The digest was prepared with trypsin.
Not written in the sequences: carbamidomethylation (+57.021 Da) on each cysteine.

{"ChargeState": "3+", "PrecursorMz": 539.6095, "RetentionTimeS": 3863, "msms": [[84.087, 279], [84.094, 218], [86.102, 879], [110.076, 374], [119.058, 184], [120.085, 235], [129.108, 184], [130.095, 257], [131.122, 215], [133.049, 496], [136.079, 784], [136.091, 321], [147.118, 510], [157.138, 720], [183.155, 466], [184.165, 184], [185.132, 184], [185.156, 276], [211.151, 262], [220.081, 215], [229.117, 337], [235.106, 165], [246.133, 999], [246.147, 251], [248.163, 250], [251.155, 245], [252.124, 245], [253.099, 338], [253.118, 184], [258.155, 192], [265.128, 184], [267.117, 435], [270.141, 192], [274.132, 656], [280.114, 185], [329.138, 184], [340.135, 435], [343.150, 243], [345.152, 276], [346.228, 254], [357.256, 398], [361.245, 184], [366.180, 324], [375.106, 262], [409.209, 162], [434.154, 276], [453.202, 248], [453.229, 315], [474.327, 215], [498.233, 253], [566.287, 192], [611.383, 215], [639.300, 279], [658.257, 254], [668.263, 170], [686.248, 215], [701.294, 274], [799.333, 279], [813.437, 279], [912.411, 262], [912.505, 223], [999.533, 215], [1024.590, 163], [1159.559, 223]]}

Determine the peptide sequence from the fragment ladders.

Precursor: m/z 539.6095; charge: 3+; neutral mass: 1615.807 Da.

The y ions, taken from the C-terminus, build up from water plus a proton (19.018):
y1 147.118: +128.100 = K
y2 248.163: +101.045 = T
y3 361.245: +113.082 = L/I
y4 474.327: +113.082 = L/I
y5 611.383: +137.056 = H
y7 813.437: +202.054 = perhaps D + S (order unknown)
y8 912.505: +99.068 = V
y9 999.533: +87.028 = S
y10 1159.559: +160.026 = C(+57.02)
MH+ - last y ion: 457.25 = a gap of unknown composition

b-ion ladder, read starting at the N-terminus, from a single proton (1.007):
b2 185.132: +184.125 = perhaps A + L/I (order unknown)
b3 345.152: +160.020 = C(+57.02)

Given the precursor mass, the b ion at 345.152 and the y ion at 1159.559 break bonds that are 113.11 apart: L/I

So far the sequence reads {184.125}CLCSV{202.054}HLLTK, with masses in place of the unread parts. Mass does not tell L from I, so L stands for either.

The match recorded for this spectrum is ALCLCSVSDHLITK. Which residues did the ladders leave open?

- AL: calculated 184.121, observed 184.125
- SD: calculated 202.059, observed 202.054
Its calculated mass is 1615.806 Da, and the precursor gives 1615.807.

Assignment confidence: near certain
Annotated peaks:
157.138 → a2
147.118 → y1
813.437 → y7
345.152 → b3
248.163 → y2
912.505 → y8
1159.559 → y10
474.327 → y4
611.383 → y5
999.533 → y9
185.132 → b2
361.245 → y3